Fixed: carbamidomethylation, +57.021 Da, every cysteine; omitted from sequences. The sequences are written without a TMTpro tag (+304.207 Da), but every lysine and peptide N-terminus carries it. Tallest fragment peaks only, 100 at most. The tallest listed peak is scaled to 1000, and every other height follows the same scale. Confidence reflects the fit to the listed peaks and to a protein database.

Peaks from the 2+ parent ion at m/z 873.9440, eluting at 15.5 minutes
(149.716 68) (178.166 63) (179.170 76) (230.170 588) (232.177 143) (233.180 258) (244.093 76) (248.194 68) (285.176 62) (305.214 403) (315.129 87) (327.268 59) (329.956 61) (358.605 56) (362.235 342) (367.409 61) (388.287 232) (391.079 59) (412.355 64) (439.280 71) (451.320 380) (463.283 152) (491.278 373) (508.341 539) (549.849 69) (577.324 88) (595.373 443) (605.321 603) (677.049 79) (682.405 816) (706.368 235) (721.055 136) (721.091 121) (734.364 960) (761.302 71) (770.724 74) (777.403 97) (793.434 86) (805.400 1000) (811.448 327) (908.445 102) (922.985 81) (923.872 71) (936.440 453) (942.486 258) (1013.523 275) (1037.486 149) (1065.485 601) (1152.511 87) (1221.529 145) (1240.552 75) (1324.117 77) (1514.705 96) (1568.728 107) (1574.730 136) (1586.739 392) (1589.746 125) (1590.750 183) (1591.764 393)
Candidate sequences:
#1 GENEAMESSGK	99%
Modified residues: only the fixed ones
Formula: C59[13C]14H121N15[15N]4O27S
Calculated mass: 1745.8751 Da
Intensity explained: 68%
Bond coverage: 10 of 10
Species: Rattus norvegicus
Precursor neutral mass: 1745.873 Da
Peak identities:
EN internal 244.093
intact tag 305.214
NEA internal 315.129
b1 362.235
y1 451.320
a2 463.283
b2 491.278
y2 508.341
a3 577.324
y3 595.373
b3 605.321
y4 682.405
a4 706.368
b4 734.364
a5 777.403
y5-H2O 793.434
b5 805.400
y5 811.448
a6 908.445
b6 936.440
y6 942.486
y7 1013.523
a7 1037.486
b7 1065.485
b8 1152.511
b9-H2O 1221.529

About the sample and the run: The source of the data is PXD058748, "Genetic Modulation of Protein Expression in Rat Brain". Species of origin: Rattus norvegicus. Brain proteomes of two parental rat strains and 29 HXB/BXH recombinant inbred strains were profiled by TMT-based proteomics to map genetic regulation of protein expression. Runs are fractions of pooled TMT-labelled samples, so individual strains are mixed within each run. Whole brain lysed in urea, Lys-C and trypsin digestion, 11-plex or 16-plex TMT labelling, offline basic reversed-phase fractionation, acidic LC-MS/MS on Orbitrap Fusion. Experimental condition: material: whole brain. The enzyme used for digestion was trypsin. Which instrument and fragmentation? Orbitrap Fusion and HCD.